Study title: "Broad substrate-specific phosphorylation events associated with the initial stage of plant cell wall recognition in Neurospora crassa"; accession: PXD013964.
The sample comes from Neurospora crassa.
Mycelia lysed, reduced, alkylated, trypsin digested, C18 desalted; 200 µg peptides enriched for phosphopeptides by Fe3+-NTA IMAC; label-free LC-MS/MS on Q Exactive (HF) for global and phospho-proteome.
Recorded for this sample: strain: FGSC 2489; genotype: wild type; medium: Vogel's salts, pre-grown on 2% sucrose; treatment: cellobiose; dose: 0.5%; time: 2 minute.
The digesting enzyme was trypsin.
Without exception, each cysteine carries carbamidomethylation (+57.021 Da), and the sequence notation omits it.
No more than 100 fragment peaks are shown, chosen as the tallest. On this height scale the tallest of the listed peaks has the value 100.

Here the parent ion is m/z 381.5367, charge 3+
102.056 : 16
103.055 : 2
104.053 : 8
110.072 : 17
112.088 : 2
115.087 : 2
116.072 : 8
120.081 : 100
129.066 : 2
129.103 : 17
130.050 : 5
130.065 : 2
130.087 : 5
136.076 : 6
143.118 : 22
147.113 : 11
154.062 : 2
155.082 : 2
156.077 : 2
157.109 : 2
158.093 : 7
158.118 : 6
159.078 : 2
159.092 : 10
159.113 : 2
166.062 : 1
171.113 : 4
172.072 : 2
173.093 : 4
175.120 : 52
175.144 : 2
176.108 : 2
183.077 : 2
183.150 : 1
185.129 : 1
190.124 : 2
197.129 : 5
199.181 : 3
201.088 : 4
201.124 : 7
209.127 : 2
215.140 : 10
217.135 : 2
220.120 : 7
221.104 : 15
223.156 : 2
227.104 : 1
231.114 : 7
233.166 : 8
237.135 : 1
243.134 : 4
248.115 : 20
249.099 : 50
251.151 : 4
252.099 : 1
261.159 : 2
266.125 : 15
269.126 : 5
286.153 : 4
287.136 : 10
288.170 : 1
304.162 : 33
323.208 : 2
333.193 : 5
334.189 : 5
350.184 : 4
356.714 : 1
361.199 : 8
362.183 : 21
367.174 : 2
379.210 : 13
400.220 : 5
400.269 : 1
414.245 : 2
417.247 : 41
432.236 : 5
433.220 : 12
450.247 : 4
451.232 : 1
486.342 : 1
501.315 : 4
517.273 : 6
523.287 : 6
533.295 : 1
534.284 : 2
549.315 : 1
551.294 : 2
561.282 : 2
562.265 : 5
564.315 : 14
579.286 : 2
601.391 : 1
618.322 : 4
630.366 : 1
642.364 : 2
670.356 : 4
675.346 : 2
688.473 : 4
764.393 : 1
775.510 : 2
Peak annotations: [(175.120, "y1 +R"), (304.162, "y2 +E"), (417.247, "y3 +L"), (209.127, "y3++"), (564.315, "y4 +F"), (764.393, "y6 +AE"), (266.125, "b2 +QH"), (379.210, "b3 +I"), (450.247, "b4 +A"), (579.286, "b5 +E"), (157.109, "y1-H2O"), (158.093, "y1-NH3"), (286.153, "y2-H2O"), (287.136, "y2-NH3"), (400.220, "y3-NH3"), (675.346, "y5-H2O"), (248.115, "b2-H2O"), (249.099, "b2-NH3"), (361.199, "b3-H2O"), (362.183, "b3-NH3"), (432.236, "b4-H2O"), (433.220, "b4-NH3"), (561.282, "b5-H2O"), (562.265, "b5-NH3"), (551.294, "a5"), (173.093, "internal-AE-CO"), (183.077, "internal-AE-H2O"), (185.129, "internal-IA"), (201.088, "internal-AE"), (215.140, "internal-LE-CO"), (223.156, "internal-HI-CO"), (233.166, "internal-FL-CO"), (243.134, "internal-LE"), (251.151, "internal-HI"), (261.159, "internal-FL"), (451.232, "internal-HIAE"), (102.056, "E immonium"), (110.072, "H immonium"), (112.088, "R-NH3 immonium"), (120.081, "F immonium")]
Ranked matches:
* QHIAEFLER 0.99
PTMs: none | Chemical formula: C51H79N15O15 | Calculated mass: 1141.5880 Da | Error: +0.2 ppm | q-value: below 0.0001 | Precursor neutral mass: 1141.588 Da